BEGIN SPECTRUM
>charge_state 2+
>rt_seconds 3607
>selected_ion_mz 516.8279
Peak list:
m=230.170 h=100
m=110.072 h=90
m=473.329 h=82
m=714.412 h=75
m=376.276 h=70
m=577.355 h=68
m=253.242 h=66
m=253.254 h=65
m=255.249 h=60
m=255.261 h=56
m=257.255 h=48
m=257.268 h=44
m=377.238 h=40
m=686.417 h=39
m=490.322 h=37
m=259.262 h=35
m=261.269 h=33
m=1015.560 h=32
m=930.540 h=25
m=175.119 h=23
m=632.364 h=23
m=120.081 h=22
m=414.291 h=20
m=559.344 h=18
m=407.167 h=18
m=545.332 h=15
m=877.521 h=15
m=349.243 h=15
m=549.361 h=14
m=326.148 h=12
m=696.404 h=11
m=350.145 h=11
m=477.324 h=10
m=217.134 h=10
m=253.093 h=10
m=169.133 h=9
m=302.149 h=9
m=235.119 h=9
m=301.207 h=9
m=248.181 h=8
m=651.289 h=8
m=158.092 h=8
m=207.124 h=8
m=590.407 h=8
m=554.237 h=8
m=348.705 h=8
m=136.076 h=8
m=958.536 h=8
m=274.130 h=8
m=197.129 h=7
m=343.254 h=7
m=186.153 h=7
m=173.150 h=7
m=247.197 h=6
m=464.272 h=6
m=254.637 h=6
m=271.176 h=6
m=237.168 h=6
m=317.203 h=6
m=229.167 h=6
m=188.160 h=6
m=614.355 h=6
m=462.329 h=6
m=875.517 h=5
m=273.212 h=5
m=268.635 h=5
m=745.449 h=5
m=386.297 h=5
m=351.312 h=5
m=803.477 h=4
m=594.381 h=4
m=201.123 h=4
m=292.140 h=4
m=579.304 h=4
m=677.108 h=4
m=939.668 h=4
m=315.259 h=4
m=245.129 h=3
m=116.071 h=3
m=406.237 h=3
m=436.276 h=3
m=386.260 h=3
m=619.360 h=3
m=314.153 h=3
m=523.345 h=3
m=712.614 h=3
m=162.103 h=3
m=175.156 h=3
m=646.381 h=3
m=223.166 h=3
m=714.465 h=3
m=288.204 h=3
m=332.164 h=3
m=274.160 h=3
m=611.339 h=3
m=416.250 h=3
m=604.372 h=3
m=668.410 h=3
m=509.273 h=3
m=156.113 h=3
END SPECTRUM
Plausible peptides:
#1 [TMT6plex]-ALMSLLR (0.90)
Backbone bonds with an ion: 6 of 6; Order not shown by the fragments: none
Assigned peaks: 175.119 = y1 +R, 288.204 = y2 +L, 619.360 = y5 +MSL, 301.207 = b1 +[TMT6plex]-A, 414.291 = b2 +L, 545.332 = b3 +M, 632.364 = b4 +S, 745.449 = b5 +L, 158.092 = y1-NH3, 271.176 = y2-NH3, 614.355 = b4-H2O, 273.212 = a1, 386.297 = a2, 604.372 = a4, 230.170 = intact tag

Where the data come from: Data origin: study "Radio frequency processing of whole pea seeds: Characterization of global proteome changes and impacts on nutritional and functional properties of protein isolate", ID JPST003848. Species sampled: Lathyrus oleraceus subsp. oleraceus. Sample details: material: seed protein isolate. The proteins underwent trypsin digestion. MS/MS acquired on Q Exactive.